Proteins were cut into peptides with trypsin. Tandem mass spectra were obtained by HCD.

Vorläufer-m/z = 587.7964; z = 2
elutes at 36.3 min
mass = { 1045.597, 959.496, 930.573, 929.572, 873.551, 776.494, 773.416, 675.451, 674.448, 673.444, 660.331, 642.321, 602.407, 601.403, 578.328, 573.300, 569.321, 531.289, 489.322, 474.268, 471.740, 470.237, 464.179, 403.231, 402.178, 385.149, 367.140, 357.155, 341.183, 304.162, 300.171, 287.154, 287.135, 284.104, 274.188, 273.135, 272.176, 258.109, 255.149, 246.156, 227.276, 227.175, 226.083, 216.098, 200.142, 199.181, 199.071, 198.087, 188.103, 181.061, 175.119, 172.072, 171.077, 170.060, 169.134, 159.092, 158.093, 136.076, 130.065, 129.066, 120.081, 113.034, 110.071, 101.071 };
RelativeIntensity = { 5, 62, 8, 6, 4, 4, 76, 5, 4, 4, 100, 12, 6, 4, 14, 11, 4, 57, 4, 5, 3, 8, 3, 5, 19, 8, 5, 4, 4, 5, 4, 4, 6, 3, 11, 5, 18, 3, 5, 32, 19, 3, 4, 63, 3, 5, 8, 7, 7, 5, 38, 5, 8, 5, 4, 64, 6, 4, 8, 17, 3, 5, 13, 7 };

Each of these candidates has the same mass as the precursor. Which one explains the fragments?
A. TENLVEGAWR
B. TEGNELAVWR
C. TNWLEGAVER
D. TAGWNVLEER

Candidate C, TNWLEGAVER. The b and y ion matches total 1 for A, 2 for B, 10 for C and 2 for D.

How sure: 99%
Labelled peaks: 101.071 internal GA-CO, 129.066 internal GA, 158.093 y1-NH3, 159.092 imm(W), 175.119 y1, 188.103 a2, 198.087 b2-H2O, 199.071 b2-NH3, 216.098 b2, 258.109 internal EGA, 272.176 internal WL-CO, 287.135 y2-NH3, 300.171 internal WL, 304.162 y2, 385.149 b3-NH3, 402.178 b3, 403.231 y3, 471.740 y8-NH3(2+), 474.268 y4, 531.289 y5, 642.321 y6-H2O, 660.331 y6, 773.416 y7, 959.496 y8